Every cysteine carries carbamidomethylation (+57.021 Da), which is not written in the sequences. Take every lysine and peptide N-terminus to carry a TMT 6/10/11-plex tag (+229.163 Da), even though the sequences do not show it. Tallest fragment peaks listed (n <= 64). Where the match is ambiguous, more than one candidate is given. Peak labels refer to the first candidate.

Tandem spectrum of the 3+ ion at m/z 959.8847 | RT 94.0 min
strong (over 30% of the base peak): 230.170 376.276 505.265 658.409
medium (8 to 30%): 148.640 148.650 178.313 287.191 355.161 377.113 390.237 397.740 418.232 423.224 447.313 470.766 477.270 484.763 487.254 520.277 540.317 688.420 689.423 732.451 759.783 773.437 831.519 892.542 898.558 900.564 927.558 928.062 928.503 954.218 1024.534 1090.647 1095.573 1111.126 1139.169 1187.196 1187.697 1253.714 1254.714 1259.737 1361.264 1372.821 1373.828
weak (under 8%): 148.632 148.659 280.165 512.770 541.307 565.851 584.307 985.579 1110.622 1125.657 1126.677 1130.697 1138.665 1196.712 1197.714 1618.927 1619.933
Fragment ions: cleaved tag 230.170; b(1) 287.191; y(1) 376.276; a(2) 390.237; b(2) 418.232; internal PPLD 423.224; y(2) 447.313; a(3) 477.270; b(3)-H2O 487.254; b(3) 505.265; internal PPPLD 520.277; y(6)++ 565.851; b(4)-H2O 584.307; y(4) 658.409; y(5) 773.437; y(13)++ 927.558; y(13)++ isotope 928.062; b(8) 1024.534; b(9) 1095.573; b(17)++ 1110.622; y(6) 1130.697; y(17)++ 1138.665; y(18)++ 1187.196; y(7) 1259.737; y(8) 1372.821; y(8) isotope 1373.828
Putative IDs:
1) GMSPPPLDAPLSIIEKDPNAK 99%
Mods: only the fixed ones
Formula: C121[13C]12H220N27[15N]3O37S
Precursor mass error: +1.1 ppm
Share of listed intensity explained: 53%
Cleavages seen: 13 of 20
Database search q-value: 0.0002
From protein: Phototropin-2 (PHOT2, P93025)
Location: 874-894
Taxon: Arabidopsis thaliana
Measured neutral mass: 2876.632 Da

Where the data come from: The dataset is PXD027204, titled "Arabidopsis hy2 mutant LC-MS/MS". Source species: Arabidopsis thaliana. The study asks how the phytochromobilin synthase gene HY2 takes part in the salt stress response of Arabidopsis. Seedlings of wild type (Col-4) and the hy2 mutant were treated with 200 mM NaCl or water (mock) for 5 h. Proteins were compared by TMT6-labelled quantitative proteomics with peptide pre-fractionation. Experimental condition: strain: Col-4; material: seedlings; genotype: wild type; medium: half-strength Murashige and Skoog, 1% sucrose, agar; fraction: 5. The digesting enzyme was trypsin. These are HCD spectra acquired on Orbitrap Fusion Lumos.